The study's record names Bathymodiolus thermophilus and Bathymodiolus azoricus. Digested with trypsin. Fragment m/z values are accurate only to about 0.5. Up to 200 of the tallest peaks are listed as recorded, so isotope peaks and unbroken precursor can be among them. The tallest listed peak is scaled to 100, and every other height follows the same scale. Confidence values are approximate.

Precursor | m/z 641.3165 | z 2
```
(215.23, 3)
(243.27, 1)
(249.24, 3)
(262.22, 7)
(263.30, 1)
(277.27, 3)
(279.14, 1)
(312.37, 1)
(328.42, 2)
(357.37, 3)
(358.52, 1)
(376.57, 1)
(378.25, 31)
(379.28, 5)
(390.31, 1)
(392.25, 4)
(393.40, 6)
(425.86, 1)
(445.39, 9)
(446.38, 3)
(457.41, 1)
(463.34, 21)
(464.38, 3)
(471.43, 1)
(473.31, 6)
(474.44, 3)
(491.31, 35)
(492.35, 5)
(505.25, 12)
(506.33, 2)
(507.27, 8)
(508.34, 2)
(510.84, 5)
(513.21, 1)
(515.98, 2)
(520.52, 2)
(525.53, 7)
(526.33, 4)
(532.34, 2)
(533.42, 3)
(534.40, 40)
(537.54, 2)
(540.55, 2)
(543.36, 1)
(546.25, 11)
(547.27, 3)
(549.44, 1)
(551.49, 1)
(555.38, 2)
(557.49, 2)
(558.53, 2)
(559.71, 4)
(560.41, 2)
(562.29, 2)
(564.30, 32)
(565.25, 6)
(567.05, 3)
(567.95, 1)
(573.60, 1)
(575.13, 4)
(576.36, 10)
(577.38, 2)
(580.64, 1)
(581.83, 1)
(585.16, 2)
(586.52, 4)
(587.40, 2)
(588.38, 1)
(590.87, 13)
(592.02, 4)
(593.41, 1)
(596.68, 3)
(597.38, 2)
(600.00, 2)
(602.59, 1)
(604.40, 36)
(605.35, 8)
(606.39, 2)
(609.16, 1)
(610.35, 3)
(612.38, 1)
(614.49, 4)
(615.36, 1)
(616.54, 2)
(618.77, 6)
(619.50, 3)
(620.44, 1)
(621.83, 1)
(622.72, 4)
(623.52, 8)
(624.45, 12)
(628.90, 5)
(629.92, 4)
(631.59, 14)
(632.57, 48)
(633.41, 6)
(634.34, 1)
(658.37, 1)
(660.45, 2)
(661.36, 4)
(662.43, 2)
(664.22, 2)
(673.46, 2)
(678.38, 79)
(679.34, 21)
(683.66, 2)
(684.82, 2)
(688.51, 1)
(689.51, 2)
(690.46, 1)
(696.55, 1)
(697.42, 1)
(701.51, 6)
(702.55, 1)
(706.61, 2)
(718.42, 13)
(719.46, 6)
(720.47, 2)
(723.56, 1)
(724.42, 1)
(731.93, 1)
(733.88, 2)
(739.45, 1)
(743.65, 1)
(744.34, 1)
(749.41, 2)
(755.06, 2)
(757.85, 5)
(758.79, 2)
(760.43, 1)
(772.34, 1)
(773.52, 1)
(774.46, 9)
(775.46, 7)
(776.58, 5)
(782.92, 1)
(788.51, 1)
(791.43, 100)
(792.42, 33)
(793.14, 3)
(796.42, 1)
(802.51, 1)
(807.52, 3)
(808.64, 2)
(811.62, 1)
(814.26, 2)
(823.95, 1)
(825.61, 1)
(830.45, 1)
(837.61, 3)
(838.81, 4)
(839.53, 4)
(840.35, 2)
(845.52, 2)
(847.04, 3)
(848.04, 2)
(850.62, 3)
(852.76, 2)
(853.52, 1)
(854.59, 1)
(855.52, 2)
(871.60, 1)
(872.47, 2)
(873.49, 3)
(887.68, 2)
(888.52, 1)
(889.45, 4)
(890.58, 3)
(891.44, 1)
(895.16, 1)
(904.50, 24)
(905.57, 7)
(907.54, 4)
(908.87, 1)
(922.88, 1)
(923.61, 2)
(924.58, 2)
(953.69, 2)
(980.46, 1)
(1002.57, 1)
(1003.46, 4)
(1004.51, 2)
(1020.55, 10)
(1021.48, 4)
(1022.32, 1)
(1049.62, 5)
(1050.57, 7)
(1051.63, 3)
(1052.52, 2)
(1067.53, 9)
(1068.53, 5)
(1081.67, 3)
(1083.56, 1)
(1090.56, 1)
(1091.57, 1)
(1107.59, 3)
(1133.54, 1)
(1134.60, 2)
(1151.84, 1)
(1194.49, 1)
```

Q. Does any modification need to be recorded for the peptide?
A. No, there is none to report.

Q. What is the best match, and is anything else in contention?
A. VDYIINGNMSR
Confidence in the match: confident
Other contenders: nothing close

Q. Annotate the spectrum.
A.
y7	791.43
y6	678.38
p-H2O^2+	632.57
y9^2+	534.40
b5	604.40
b4	491.31
y7 isotope	792.42
y5	564.30
b3	378.25
y8	904.50
y6 isotope	679.34
a4	463.34
b6	718.42
y5-H2O	546.25
b9	1020.55
a5	576.36
y7-NH3	774.46
y9	1067.53
b5 isotope	605.35
y4	507.27
b7	775.46
y9-NH3	1050.57
y8 isotope	905.57
y2	262.22
b4-H2O	473.31
y5 isotope	565.25
b6 isotope	719.46
y9-H2O	1049.62
b4 isotope	492.35
b3 isotope	379.28
y9 isotope	1068.53
b7 isotope	776.58
b9-NH3	1003.46
b9 isotope	1021.48
y6-NH3	661.36
b8	889.45
b2	215.23
y9-NH3 isotope	1051.63
b10	1107.59
b8 isotope	890.58
b8-NH3	872.47
b9-NH3 isotope	1004.51
y4 isotope	508.34
y6-NH3 isotope	662.43